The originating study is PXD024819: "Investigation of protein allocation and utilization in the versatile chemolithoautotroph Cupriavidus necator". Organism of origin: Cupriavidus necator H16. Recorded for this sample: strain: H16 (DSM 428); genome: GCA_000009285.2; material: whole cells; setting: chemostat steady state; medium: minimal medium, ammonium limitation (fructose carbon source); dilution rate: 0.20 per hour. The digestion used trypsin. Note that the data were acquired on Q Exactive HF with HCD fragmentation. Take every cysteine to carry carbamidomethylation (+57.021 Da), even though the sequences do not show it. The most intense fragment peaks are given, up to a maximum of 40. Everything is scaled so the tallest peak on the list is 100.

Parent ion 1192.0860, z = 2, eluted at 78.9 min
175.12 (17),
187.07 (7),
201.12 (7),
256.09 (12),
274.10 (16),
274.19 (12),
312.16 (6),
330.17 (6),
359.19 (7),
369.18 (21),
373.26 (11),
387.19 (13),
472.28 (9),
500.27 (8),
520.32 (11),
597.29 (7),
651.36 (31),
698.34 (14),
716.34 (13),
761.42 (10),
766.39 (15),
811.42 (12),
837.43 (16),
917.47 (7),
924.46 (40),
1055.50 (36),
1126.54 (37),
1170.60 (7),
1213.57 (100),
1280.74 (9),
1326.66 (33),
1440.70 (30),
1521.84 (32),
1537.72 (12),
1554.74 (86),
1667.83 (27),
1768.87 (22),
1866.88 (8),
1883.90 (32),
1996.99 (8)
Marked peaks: {"175.12": "y1", "187.07": "b2", "201.12": "internal SL", "256.09": "b3-H2O", "274.10": "b3", "274.19": "y2", "312.16": "internal ESL-H2O", "330.17": "internal ESL", "359.19": "a4", "369.18": "b4-H2O", "373.26": "y3", "387.19": "b4", "472.28": "a5", "500.27": "b5", "520.32": "y4", "597.29": "b6-H2O", "651.36": "y5", "698.34": "b7-H2O", "716.34": "b7", "766.39": "y6", "811.42": "b8-H2O", "837.43": "y7", "924.46": "y8", "1055.50": "y9", "1126.54": "y10", "1170.60": "b11", "1213.57": "y11", "1326.66": "y12", "1440.70": "y13", "1537.72": "y14-NH3", "1554.74": "y14", "1667.83": "y15", "1768.87": "y16", "1866.88": "y17-NH3", "1883.90": "y17", "1996.99": "y18"}
Ranking:
1. GESLLDTINNLSAMSADMFVVR 0.99
Mods: none
Elemental formula: C101H167N27O35S2
Error: +0.6 ppm
Matched intensity: 93%
Backbone bonds with an ion: 20 of 21
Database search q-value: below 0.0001
Neutral mass: 2382.157 Da